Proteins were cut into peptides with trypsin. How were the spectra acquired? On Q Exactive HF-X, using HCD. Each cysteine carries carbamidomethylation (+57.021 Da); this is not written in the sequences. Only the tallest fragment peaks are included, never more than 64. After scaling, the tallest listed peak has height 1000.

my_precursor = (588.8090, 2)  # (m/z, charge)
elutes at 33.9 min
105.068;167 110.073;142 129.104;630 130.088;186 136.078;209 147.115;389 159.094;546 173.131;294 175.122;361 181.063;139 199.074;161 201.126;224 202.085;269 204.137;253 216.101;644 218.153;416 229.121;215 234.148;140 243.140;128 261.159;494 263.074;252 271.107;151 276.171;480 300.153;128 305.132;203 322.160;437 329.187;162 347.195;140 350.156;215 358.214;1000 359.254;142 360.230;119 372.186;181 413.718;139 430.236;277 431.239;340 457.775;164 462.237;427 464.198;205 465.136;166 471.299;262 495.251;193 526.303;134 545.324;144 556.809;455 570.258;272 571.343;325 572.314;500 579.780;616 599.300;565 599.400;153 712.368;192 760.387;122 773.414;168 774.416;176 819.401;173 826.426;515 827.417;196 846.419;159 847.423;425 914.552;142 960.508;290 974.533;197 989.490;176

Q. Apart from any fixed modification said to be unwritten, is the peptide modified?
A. Yes, record oxidation on M1.

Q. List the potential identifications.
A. {"M(ox)DSDLKLPGGK": "high"}

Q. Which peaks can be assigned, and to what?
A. y1-H2O+ = 129.104 | y1-NH3+ = 130.088 | y1+ = 147.115 | b2-CH4SO+ = 199.074 | y2+ = 204.137 | y3+ = 261.159 | b2+ = 263.074 | y4+ = 358.214 | y9++ = 457.775 | b4+ = 465.136 | y5+ = 471.299 | p-CH4SO++ = 556.809 | y6+ = 599.400 | b7+ = 819.401 | y9+ = 914.552